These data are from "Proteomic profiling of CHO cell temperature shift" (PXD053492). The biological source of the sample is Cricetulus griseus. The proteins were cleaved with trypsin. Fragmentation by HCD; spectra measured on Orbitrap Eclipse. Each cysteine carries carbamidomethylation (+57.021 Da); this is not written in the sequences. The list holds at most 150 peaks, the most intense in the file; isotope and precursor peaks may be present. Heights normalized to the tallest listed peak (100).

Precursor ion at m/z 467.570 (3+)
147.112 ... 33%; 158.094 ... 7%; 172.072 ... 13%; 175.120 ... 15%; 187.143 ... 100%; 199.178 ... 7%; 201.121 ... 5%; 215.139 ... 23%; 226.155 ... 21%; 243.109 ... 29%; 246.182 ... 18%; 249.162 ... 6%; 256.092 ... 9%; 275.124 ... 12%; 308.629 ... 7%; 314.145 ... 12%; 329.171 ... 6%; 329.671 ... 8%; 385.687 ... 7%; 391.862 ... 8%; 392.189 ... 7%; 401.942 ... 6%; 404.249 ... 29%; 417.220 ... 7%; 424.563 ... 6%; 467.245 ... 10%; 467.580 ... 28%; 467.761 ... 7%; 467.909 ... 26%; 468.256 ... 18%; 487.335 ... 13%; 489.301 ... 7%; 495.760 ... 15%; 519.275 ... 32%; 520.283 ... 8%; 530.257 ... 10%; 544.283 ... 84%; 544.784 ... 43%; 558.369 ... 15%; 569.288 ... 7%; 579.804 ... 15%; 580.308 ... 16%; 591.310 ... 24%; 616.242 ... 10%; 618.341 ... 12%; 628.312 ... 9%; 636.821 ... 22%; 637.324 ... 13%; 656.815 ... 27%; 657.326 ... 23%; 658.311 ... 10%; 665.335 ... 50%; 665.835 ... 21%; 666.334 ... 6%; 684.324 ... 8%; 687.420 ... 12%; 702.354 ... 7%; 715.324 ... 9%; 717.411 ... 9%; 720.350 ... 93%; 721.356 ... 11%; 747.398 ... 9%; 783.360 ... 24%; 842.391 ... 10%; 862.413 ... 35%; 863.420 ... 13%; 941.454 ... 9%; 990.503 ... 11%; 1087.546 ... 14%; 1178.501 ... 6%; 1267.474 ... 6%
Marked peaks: [(147.112, "y1"), (246.182, "y2"), (404.249, "y4"), (519.275, "y5"), (618.341, "y6"), (747.398, "y7"), (862.413, "y8"), (990.503, "y9"), (495.760, "y9++"), (1087.546, "y10"), (544.283, "y10++"), (579.804, "y11++"), (636.821, "y12++"), (665.335, "y13++"), (243.109, "b3"), (314.145, "b4"), (783.360, "b8"), (392.189, "b8++"), (628.312, "y12-NH3++"), (656.815, "y13-NH3++"), (172.072, "int GN"), (226.155, "int PK"), (569.288, "int PKDEV"), (520.283, "y5 isotope"), (544.784, "y10++ isotope"), (580.308, "y11++ isotope"), (637.324, "y12++ isotope"), (665.835, "y13++ isotope"), (666.334, "y13++ 2nd isotope"), (863.420, "y8 isotope")]
Sequences that fit: {"AGNAPKDEVDSAVK": 0.99}
PTMs: none
Formula: C58H97N17O23
Bond coverage: 12 of 13
Species: Cricetulus griseus
Residues the ladder does not order: S11-A12